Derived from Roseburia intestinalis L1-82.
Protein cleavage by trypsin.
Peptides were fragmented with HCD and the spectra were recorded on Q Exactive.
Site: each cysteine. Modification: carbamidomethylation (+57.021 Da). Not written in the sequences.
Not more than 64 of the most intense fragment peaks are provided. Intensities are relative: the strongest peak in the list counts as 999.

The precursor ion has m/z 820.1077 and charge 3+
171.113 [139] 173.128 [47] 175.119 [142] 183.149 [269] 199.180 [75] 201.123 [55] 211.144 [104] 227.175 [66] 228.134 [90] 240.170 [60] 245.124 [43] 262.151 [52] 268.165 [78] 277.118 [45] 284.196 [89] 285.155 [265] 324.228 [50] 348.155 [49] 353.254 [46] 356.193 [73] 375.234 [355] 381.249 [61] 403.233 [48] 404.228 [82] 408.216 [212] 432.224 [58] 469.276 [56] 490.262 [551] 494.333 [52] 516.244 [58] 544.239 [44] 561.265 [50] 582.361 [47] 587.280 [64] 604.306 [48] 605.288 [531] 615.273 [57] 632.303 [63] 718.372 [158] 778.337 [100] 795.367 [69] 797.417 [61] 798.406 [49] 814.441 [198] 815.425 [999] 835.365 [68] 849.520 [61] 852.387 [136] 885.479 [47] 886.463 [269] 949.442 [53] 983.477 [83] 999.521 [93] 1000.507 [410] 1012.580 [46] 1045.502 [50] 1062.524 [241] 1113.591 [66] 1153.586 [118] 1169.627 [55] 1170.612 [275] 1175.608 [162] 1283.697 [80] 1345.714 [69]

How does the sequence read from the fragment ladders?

The precursor is at m/z 820.1077, its charge is 3+, and its neutral mass is 2457.301 Da.

Take water plus a proton (19.018) as the start and read the y series from the C-terminus:
y1 175.119: +156.101 = R
y2 262.151: +87.032 = S
y3 375.234: +113.083 = L/I
y4 490.262: +115.028 = D
y5 605.288: +115.026 = perhaps D
y6 718.372: +113.084 = L/I
y7 815.425: +97.053 = P
y8 886.463: +71.038 = A
y9 1000.507: +114.044 = N
y10 1113.591: +113.084 = L/I
y11 1170.612: +57.021 = G
y12 1283.697: +113.085 = L/I
Step from the last y ion to MH+: 1174.61 = a gap, not read here

b ions: N-terminus first, starting mass one proton (1.007):
b2 171.113: +170.106 = a mass that would fit A + V, or G + L/I
b3 285.155: +114.042 = N
b4 432.224: +147.069 = F
b5 561.265: +129.041 = E
b6 632.303: +71.038 = A
b7 795.367: +163.064 = Y
b8 852.387: +57.020 = G
b9 949.442: +97.055 = P
b10 1062.524: +113.082 = L/I
b11 1175.608: +113.084 = L/I
b13 1345.714: +170.106 = a mass that would fit A + V, or G + L/I

Sequence with mass gaps: [gap 170.106]NFEAYGPLLLGLNAPL[gap 115.026]DLSR. I and L are not distinguished.

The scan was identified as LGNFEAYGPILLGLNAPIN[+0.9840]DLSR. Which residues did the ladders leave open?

The gap of 170.106 is LG, calculated 170.106.
The gap of 115.026 is N[+0.9840], calculated 115.027.
The whole peptide comes to 2457.290 Da, against 2457.301 measured.

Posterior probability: 0.98
Annotated peaks:
b2: 171.11
internal LS-CO: 173.13
y1: 175.12
internal PI-CO: 183.15
internal IL-CO: 199.18
internal LS: 201.12
internal PI: 211.14
internal IL: 227.18
internal LN: 228.13
y2-NH3: 245.12
y2: 262.15
internal GPI: 268.17
internal FE: 277.12
internal LLG: 284.20
b3: 285.16
internal PIL: 324.23
internal FEA: 348.16
internal GLNA: 356.19
y3: 375.23
internal GPIL: 381.25
a4: 404.23
y7^2: 408.22
b4: 432.22
y4: 490.26
internal PILLG: 494.33
b5-NH3: 544.24
b5: 561.27
y5-H2O: 587.28
a6: 604.31
y5: 605.29
b6-NH3: 615.27
b6: 632.30
y6: 718.37
b7-NH3: 778.34
b7: 795.37
y7-H2O: 797.42
y7: 815.43
b8-NH3: 835.37
b8: 852.39
y8: 886.46
b9: 949.44
y9-NH3: 983.48
y9: 1000.51
b10-NH3: 1045.50
b10: 1062.52
y10: 1113.59
y11-NH3: 1153.59
y11: 1170.61
b11: 1175.61
y12: 1283.70
b13: 1345.71